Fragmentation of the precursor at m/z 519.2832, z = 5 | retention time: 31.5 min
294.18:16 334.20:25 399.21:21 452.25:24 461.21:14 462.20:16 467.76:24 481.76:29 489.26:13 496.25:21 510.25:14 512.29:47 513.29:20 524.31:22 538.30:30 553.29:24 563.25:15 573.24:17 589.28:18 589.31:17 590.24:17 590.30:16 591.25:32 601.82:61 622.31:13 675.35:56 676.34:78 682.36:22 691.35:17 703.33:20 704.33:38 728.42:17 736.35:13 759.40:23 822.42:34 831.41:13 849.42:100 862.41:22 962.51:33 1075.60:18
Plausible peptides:
- IINIHHSFLPAFPGAKPYHSAFK (confident)
Calculated mass: 2591.3801 Da
Precursor mass error: -0.2 ppm
Matched intensity: 44%
Protein: Formyltetrahydrofolate deformylase (purU, A0A444VYK2)
Residues: 188-210
Precursor neutral mass: 2591.380 Da
Annotated peaks:
y(7)+	849.42
y(11)++	601.82
y(12)++	675.35
b(8)+	962.51
b(9)++	538.30
b(8)++	481.76
y(10)++	553.29
y(4)+	452.25
y(14)++	759.40
b(9)+	1075.60
y(5)+	589.31
b(6)+	728.42
y(2)+	294.18
y(8)++	489.26
y(7)-H2O+	831.41

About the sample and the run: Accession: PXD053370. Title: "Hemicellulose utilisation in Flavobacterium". The sample analysed here came from Flavobacterium sp. F52. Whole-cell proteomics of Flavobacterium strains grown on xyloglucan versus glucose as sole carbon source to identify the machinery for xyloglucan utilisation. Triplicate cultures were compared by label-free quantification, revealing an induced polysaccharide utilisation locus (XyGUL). The digestion used trypsin. Run on Orbitrap Fusion.